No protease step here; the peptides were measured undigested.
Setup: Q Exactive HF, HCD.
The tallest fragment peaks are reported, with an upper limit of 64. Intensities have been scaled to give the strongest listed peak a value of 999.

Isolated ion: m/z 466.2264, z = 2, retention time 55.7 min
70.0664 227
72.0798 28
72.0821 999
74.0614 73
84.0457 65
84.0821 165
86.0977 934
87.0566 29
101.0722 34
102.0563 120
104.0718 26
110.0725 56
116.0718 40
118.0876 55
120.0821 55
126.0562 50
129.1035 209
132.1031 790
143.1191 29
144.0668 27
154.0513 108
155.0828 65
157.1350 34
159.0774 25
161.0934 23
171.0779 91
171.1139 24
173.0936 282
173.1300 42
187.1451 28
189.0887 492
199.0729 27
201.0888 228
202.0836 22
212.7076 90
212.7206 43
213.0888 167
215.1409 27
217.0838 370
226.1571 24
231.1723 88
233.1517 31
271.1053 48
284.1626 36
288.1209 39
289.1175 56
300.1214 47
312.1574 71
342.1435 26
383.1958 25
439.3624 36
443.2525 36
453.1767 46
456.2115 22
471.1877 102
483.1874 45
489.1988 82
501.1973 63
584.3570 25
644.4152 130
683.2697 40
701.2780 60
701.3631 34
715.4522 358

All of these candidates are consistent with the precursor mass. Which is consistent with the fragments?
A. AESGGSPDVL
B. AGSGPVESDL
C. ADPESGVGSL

Option A.

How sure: 99%
Peak labels: [(86.0977, "imm(L/I)"), (132.1031, "y1"), (173.0936, "a2"), (201.0888, "b2"), (70.0664, "imm(P)"), (102.0563, "imm(E)"), (471.1877, "b6-H2O"), (231.1723, "y2"), (489.1988, "b6"), (312.1574, "internal-PDV"), (84.0457, "imm(E-H2O)"), (701.2780, "b8"), (289.1175, "internal-SGGS"), (300.1214, "internal-SPD"), (683.2697, "b8-H2O"), (288.1209, "b3"), (443.2525, "y4"), (72.0798, "imm(V)"), (202.0836, "internal-SGG")]